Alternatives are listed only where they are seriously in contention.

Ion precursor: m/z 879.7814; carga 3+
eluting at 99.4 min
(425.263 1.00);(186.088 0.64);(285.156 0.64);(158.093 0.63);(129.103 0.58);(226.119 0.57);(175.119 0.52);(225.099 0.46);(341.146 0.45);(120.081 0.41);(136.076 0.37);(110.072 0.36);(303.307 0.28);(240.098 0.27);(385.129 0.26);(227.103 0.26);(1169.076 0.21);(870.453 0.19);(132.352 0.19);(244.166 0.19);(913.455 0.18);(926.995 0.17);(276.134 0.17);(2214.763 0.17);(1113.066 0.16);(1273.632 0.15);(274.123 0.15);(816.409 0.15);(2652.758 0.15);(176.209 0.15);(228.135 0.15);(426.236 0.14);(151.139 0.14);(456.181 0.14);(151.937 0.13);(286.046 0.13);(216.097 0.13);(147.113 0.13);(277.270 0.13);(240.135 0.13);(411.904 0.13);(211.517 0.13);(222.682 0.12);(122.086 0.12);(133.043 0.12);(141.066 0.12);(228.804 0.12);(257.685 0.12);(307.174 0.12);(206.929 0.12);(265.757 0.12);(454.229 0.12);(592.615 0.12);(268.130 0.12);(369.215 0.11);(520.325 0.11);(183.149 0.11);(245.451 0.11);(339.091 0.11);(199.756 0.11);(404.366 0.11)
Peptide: NAVQQEDLFQQPGLRPEFDHIR
Confidence in the match: 90%
PTMs: none
Mass error: +4.9 ppm
Protein's organism: Mus musculus
Precursor neutral mass: 2636.322 Da
Order not fixed by the main ion series: N1-A2, Q5-D7, F9-R15, E17-D19, H20-I21
Matched peaks:
- 175.12: y1
- 425.26: y3
- 816.41: y6
- 913.46: y7
- 870.45: y14 2+
- 927.00: y15 2+
- 1113.07: y18 2+
- 186.09: b2
- 285.16: b3
- 268.13: b3-NH3
- 158.09: a2
- 110.07: immonium H
- 120.08: immonium F

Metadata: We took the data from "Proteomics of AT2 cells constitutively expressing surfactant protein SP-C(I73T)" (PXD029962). The sample was sourced from Mus musculus. Enzyme used for proteolysis: trypsin. Note that the data were acquired on Q Exactive HF with HCD fragmentation.